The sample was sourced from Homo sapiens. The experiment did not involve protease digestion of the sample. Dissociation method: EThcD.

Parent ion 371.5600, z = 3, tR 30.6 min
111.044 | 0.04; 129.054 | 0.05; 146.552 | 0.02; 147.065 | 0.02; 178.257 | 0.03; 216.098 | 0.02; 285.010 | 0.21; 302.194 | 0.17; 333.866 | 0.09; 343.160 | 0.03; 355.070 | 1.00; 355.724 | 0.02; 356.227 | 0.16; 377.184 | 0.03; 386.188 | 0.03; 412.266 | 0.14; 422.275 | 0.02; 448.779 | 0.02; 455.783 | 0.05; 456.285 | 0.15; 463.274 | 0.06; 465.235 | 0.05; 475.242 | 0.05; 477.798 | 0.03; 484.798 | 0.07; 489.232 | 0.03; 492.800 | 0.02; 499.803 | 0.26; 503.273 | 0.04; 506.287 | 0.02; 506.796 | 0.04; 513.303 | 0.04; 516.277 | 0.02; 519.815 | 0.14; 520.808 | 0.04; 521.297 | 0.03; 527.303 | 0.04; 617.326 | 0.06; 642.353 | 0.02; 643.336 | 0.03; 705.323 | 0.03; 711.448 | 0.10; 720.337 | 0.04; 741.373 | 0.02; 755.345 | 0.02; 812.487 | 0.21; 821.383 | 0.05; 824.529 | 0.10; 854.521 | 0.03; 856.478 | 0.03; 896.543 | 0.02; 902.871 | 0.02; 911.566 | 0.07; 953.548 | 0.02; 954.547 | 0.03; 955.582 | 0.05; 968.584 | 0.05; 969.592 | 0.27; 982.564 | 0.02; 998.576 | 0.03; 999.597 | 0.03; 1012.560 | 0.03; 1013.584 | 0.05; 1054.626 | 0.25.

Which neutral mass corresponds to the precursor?
The value is 1111.658 Da, the product of (m/z − 1.00728) and 3.

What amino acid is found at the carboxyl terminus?
Leucine or isoleucine, symbol L/I.

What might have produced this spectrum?
QRRPRLSSL
Confidence: high, 99%

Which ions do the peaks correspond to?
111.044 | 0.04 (?); 129.054 | 0.05 (?); 146.552 | 0.02 (?); 147.065 | 0.02 (?); 178.257 | 0.03 (?); 216.098 | 0.02 (?); 285.010 | 0.21 (?); 302.194 | 0.17 (c2); 333.866 | 0.09 (?); 343.160 | 0.03 (?); 355.070 | 1.00 (?); 355.724 | 0.02 (?); 356.227 | 0.16 (c5^2+); 377.184 | 0.03 (?); 386.188 | 0.03 (?); 412.266 | 0.14 (?); 422.275 | 0.02 (?); 448.779 | 0.02 (?); 455.783 | 0.05 (?); 456.285 | 0.15 (c7^2+); 463.274 | 0.06 (?); 465.235 | 0.05 (?); 475.242 | 0.05 (?); 477.798 | 0.03 (?); 484.798 | 0.07 (z8^2+); 489.232 | 0.03 (?); 492.800 | 0.02 (y8^2+); 499.803 | 0.26 (c8^2+); 503.273 | 0.04 (?); 506.287 | 0.02 (?); 506.796 | 0.04 (?); 513.303 | 0.04 (?); 516.277 | 0.02 (?); 519.815 | 0.14 (?); 520.808 | 0.04 (?); 521.297 | 0.03 (b4-NH3); 527.303 | 0.04 (?); 617.326 | 0.06 (?); 642.353 | 0.02 (?); 643.336 | 0.03 (?); 705.323 | 0.03 (?); 711.448 | 0.10 (c5); 720.337 | 0.04 (?); 741.373 | 0.02 (?); 755.345 | 0.02 (?); 812.487 | 0.21 (z7); 821.383 | 0.05 (?); 824.529 | 0.10 (c6); 854.521 | 0.03 (?); 856.478 | 0.03 (?); 896.543 | 0.02 (?); 902.871 | 0.02 (?); 911.566 | 0.07 (c7); 953.548 | 0.02 (?); 954.547 | 0.03 (?); 955.582 | 0.05 (?); 968.584 | 0.05 (z8); 969.592 | 0.27 (z8+H); 982.564 | 0.02 (?); 998.576 | 0.03 (?); 999.597 | 0.03 (?); 1012.560 | 0.03 (?); 1013.584 | 0.05 (?); 1054.626 | 0.25 (?).

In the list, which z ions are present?
z7 and z8.

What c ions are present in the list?
c2, c5, c6, c7 and c8.

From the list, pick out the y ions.
y8.